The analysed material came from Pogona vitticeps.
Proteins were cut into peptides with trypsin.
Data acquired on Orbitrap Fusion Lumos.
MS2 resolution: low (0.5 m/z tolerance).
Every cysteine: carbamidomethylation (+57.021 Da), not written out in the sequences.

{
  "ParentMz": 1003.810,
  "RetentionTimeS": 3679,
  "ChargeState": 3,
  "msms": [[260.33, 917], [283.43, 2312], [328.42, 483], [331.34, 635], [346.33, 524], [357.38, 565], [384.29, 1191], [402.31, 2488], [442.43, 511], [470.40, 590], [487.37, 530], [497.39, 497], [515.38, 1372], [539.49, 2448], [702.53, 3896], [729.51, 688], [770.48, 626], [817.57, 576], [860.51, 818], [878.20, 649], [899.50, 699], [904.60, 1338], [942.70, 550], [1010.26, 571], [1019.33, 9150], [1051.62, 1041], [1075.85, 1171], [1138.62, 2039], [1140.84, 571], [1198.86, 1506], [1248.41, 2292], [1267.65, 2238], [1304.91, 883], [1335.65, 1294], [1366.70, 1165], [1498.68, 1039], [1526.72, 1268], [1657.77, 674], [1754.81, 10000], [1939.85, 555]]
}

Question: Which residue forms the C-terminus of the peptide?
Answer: That is arginine (R).

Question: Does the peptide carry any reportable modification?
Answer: None to report.

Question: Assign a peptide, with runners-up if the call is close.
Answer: SGDAAIVDMIPGKPMCVESFSDYPPLGR
Probability correct: 0.99

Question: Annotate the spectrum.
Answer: b3 at 260.33 | y3-NH3 at 328.42 | b4 at 331.34 | b5-H2O at 384.29 | b5 at 402.31 | y4 at 442.43 | b6-H2O at 497.39 | b6 at 515.38 | y5 at 539.49 | y6 at 702.53 | b8 at 729.51 | y7 at 817.57 | b9 at 860.51 | y15++ at 878.20 | y8 at 904.60 | y18-H2O++ at 1010.26 | y18++ at 1019.33 | y9 at 1051.62 | y19++ at 1075.85 | y10 at 1138.62 | y21++ at 1198.86 | y22++ at 1248.41 | y11 at 1267.65 | y23++ at 1304.91 | y12 at 1366.70 | y13 at 1526.72 | y14 at 1657.77 | y15 at 1754.81

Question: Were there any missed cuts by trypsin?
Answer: None.

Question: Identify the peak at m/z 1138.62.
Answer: Peak at m/z 1138.62, assigned y10: the last 10 residues (SFSDYPPLGR), charge 1+.

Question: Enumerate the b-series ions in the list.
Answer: b3, b4, b5, b6, b8 and b9.